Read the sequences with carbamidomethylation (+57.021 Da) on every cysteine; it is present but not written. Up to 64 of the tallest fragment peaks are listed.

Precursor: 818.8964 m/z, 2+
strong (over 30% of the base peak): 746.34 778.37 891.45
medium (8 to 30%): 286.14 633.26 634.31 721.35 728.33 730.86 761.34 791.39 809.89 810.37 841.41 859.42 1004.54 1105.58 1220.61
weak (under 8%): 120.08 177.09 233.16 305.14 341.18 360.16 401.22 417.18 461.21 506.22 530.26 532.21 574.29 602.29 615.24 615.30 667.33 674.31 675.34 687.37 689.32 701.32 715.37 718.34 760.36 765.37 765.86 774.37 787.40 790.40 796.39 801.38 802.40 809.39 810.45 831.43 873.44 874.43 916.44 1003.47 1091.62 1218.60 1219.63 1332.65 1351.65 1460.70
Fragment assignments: y2 at 177.09, b3 at 286.14, y3 at 305.14, int(DIM) at 360.16, b4 at 417.18, int(IMDT) at 461.21, y5 at 506.22, b5 at 532.21, y12-NH3 2+ at 602.29, b6-H2O at 615.24, b6 at 633.26, y6 at 634.31, y13-H2O 2+ at 667.33, y7 at 721.35, b7-H2O at 728.33, b14 2+ at 730.86, b7 at 746.34, y8-H2O at 760.36, y8-NH3 at 761.34, b15-H2O 2+ at 765.37, b15-NH3 2+ at 765.86, b15 2+ at 774.37, y8 at 778.37, parent-H2O 2+ at 809.89, parent-NH3 2+ at 810.37, a8 at 831.43, b8-H2O at 841.41, b8 at 859.42, y9-H2O at 873.44, y9-NH3 at 874.43, y9 at 891.45, b9 at 916.44, b10 at 1003.47, y10 at 1004.54, y11 at 1105.58, b12 at 1218.60, y12 at 1220.61, b13 at 1332.65, y13 at 1351.65, b14 at 1460.70
First choice: GDIMDTLLGSKSNQSA - 0.99
Mods: none
Elemental formula: C66H113N19O27S
Intensity explained: 84%
Cleavages seen: 13 of 15
Order not fixed by the main ion series: G1-I3

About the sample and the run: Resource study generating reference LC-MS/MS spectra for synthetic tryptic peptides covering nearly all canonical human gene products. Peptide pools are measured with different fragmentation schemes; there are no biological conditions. Conditions of this sample: run type: standard. MS/MS fragmentation: HCD. The peptides are synthetic standards.